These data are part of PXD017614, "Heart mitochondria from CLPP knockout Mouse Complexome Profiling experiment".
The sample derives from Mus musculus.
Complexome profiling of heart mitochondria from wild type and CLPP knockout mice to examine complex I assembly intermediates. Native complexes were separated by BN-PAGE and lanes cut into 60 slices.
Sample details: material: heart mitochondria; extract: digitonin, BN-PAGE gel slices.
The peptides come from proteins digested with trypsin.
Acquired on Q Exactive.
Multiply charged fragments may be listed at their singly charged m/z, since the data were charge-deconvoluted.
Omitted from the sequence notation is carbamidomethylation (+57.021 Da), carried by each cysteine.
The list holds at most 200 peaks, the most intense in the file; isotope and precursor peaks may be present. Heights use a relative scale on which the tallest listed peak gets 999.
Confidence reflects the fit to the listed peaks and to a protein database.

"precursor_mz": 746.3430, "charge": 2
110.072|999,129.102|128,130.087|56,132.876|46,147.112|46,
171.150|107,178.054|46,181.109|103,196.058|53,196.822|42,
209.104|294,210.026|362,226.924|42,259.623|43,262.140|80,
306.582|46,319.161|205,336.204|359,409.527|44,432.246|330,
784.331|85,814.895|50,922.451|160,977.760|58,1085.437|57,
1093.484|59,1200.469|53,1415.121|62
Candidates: {"VVHAFDM[Oxidation]EDLGDK": "99%"}
Modified residues: oxidation on M7
Formula: C64H98N16O23S
Calculated monoisotopic mass: 1490.6711 Da
Precursor error: +0.2 ppm
Backbone bonds with an ion: 6 of 12
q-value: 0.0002
Ion assignments:
| m/z | ion |
|---|---|
| 110.07 | H immonium |
| 129.10 | y(1)-H2O |
| 130.09 | y(1)-NH3 |
| 147.11 | y(1) |
| 171.15 | a(2) |
| 181.11 | int(HA-CO) |
| 209.10 | int(HA) |
| 262.14 | y(2) |
| 319.16 | y(3) |
| 336.20 | b(3) |
| 432.25 | y(4) |
| 1085.44 | y(9) |